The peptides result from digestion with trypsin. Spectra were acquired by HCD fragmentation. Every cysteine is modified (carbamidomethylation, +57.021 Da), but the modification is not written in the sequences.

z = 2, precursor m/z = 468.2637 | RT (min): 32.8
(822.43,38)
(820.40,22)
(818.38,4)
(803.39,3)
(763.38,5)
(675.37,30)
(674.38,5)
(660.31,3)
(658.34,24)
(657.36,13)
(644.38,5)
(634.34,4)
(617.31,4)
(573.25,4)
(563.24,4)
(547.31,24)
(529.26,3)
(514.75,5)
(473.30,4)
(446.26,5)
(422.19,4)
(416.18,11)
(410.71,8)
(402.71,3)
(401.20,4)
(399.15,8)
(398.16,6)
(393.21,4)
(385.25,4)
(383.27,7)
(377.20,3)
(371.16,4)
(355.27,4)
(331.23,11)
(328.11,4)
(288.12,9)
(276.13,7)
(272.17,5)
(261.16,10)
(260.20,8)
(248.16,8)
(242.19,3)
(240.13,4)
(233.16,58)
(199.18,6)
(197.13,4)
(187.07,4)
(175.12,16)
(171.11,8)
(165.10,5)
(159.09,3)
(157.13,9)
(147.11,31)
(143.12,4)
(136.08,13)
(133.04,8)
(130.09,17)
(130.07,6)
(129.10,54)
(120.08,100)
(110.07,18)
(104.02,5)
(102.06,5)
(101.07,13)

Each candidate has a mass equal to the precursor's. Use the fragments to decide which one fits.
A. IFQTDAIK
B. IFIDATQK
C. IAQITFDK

Best fit: A
Matched fragment ions of the b and y series: 8 for A, 4 for B and 3 for C.

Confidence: confident, 99%
Ions assigned: 120.08 = imm(F); 233.16 = a2; 129.10 = y1-H2O; 822.43 = y7; 147.11 = y1; 675.37 = y6; 658.34 = y6-NH3; 547.31 = y5; 130.09 = y1-NH3; 657.36 = y6-H2O; 101.07 = imm(Q); 331.23 = y3; 416.18 = internal-QTDA; 261.16 = b2; 288.12 = internal-TDA; 260.20 = y2; 276.13 = internal-FQ; 446.26 = y4; 187.07 = internal-DA; 401.20 = internal-TDAI; 402.71 = y7-H2O++; 242.19 = y2-H2O